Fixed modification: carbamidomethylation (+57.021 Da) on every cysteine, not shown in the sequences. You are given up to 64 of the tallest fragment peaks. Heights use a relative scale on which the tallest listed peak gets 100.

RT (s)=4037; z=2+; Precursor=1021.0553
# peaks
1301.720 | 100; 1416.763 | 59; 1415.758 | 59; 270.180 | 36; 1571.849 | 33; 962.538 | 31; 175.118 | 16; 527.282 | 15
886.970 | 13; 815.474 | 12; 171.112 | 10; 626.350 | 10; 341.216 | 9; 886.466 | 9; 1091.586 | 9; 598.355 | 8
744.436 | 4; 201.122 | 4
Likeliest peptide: GLVAEGVNPLEFAAEQLRK
Est. probability: 0.99
Modified residues: none
Cleavages seen: 11 of 18
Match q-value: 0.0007
Measured neutral mass: 2040.096 Da
Order not shown by the fragments: G1-L2, P9-L10, A14-K19
Ions assigned:
- 1301.72: y11
- 1416.76: y12 isotope
- 1415.76: y12
- 270.18: b3
- 1571.85: y14
- 962.54: y8
- 527.28: b6
- 886.97: y16^2+ isotope
- 815.47: y7
- 171.11: b2
- 626.35: b7
- 341.22: b4
- 886.47: y16^2+
- 1091.59: y9
- 598.36: a7
- 744.44: y6

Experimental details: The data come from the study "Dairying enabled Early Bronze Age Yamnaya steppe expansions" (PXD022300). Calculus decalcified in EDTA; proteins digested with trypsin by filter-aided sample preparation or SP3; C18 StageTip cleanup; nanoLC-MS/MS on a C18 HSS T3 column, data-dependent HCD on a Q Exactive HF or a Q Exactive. Sample details: organism: Homo sapiens; material: dental calculus (ancient). The proteins were cleaved with trypsin. The mass spectrometer used for acquisition was Q Exactive HF.